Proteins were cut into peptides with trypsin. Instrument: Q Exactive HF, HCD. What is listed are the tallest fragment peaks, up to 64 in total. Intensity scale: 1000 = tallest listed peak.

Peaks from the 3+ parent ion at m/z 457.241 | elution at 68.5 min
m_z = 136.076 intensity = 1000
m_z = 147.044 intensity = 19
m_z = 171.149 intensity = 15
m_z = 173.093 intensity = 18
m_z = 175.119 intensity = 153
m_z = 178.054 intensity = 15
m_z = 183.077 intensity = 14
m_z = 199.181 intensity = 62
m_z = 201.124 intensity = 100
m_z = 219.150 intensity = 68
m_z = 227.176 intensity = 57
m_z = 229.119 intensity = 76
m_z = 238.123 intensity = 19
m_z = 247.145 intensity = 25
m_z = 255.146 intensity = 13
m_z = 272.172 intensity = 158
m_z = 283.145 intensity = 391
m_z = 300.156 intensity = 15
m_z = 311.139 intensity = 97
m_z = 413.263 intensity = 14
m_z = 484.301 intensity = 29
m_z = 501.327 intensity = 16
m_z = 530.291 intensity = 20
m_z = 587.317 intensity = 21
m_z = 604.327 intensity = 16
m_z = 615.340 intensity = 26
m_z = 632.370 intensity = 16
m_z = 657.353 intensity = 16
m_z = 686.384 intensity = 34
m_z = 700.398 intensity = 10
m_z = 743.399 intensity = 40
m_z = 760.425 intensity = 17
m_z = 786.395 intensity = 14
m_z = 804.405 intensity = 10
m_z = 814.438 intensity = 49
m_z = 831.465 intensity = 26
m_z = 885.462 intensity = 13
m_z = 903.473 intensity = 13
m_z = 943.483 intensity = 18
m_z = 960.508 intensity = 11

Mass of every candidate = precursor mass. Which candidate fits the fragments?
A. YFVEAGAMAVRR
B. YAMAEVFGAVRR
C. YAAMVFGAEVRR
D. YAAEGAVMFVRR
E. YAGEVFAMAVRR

A = YFVEAGAMAVRR. Matched b and y ions: 8 for A, 2 for B, 1 for C, 1 for D and 3 for E.

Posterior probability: 99%
Labelled peaks: [(175.119, "y1"), (501.327, "y4"), (632.370, "y5"), (760.425, "y7"), (831.465, "y8"), (960.508, "y9"), (530.291, "y10 2+"), (311.139, "b2"), (413.263, "y3-NH3"), (484.301, "y4-NH3"), (615.340, "y5-NH3"), (686.384, "y6-NH3"), (743.399, "y7-NH3"), (814.438, "y8-NH3"), (943.483, "y9-NH3"), (283.145, "a2"), (201.124, "int VE-CO"), (219.150, "int FV-CO"), (229.119, "int VE"), (247.145, "int FV"), (300.156, "int VEA"), (136.076, "imm(Y)")]